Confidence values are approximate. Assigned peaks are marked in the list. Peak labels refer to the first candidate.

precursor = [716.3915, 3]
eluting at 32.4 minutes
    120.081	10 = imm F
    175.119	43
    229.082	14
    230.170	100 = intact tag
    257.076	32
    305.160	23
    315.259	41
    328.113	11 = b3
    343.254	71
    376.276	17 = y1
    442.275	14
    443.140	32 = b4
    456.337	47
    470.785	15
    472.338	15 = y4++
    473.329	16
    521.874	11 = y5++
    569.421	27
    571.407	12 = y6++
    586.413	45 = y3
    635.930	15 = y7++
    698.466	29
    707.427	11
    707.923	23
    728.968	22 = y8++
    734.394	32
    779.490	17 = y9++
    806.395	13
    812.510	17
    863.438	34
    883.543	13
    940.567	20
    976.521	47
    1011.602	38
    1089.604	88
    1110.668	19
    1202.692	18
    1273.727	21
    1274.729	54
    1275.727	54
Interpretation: DDPDFTWEVVK[+229.1629]PLK[+229.1629] (fairly confident)
PTMs: a TMT 6/10/11-plex tag on K11 and a TMT 6/10/11-plex tag on K14; Chemical formula: C95[13C]8H157N19[15N]2O28; Theoretical neutral mass: 2146.1716 Da; Error: -8.8 ppm; Matched intensity: 26%; Backbone bonds with an ion: 10 of 13; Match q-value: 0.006; Precursor neutral mass: 2146.153 Da

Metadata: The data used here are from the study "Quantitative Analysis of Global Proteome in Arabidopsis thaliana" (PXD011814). Organism of origin: Arabidopsis thaliana. The proteins were cleaved with trypsin. The peptide ions were fragmented by HCD; the mass spectrometer was Q Exactive.